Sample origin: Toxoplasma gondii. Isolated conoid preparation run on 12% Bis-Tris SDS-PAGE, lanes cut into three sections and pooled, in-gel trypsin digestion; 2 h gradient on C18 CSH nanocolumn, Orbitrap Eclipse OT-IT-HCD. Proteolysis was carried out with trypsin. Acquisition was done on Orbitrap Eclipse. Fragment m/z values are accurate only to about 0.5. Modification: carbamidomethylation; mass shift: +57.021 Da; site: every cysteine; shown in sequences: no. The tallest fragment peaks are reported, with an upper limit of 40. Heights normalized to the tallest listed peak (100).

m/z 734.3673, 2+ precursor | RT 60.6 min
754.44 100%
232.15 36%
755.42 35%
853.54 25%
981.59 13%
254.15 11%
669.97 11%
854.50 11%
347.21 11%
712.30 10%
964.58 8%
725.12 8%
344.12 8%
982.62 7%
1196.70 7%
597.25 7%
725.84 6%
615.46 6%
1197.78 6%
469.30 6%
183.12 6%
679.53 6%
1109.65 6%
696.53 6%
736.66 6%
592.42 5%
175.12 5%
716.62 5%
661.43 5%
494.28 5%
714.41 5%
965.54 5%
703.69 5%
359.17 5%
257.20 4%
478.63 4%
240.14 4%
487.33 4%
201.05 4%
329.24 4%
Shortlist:
* GTLSQQVPYFN(deam)GR - 0.99
Monoisotopic mass: 1466.7154 Da
Bond coverage: 9 of 12
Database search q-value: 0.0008
Protein's organism: Toxoplasma gondii
Observed mass: 1466.720 Da
Matched peaks: 175.12 y1, 232.15 y2, 347.21 y3, 494.28 y4, 754.44 y6, 853.54 y7, 981.59 y8, 1109.65 y9, 1196.70 y10, 359.17 b4, 487.33 b5, 615.46 b6, 714.41 b7, 329.24 y3-H2O, 964.58 y8-NH3, 254.15 b3-H2O, 469.30 b5-H2O, 696.53 b7-H2O, 755.42 y6 isotope, 854.50 y7 isotope, 965.54 y8-NH3 isotope, 982.62 y8 isotope, 1197.78 y10 isotope